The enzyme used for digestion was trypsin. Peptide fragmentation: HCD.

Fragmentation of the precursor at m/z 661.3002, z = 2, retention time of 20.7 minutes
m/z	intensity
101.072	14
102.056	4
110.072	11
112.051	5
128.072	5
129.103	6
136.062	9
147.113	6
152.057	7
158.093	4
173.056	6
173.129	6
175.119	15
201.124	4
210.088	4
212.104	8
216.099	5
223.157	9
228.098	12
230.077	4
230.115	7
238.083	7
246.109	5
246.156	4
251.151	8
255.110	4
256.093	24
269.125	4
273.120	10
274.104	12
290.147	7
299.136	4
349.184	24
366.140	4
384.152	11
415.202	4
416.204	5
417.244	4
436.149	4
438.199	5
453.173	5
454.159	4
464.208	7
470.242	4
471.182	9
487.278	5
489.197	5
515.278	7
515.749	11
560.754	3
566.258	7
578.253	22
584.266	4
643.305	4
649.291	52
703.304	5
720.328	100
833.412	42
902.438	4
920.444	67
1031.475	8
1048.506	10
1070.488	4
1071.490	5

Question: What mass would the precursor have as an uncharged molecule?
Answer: Computed: 1320.586 Da. Method: (m/z − 1.00728) × 2.

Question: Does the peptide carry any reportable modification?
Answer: No modification to report.

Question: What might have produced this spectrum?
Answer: DGTQSLAANDSSR, very high, 99%

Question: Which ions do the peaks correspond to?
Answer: y7+ 720.328, y9+ 920.444, y6+ 649.291, y8+ 833.412, y3+ 349.184, b3-H2O+ 256.093, y5+ 578.253, y1+ 175.119, Q immonium 101.072, b3+ 274.104, b4-H2O+ 384.152, y10-H2O++ 515.749, y10+ 1048.506, b5-H2O+ 471.182, int(TQ-H2O) 212.104, y10-NH3+ 1031.475, int(TQ) 230.115, y4+ 464.208, b2+ 173.056, int(SL-CO) 173.129, int(QS) 216.099, a3+ 246.109, y7-NH3+ 703.304, b5+ 489.197, b6-H2O+ 584.266, int(SL) 201.124, y9-H2O+ 902.438, y1-NH3+ 158.093, int(ND) 230.077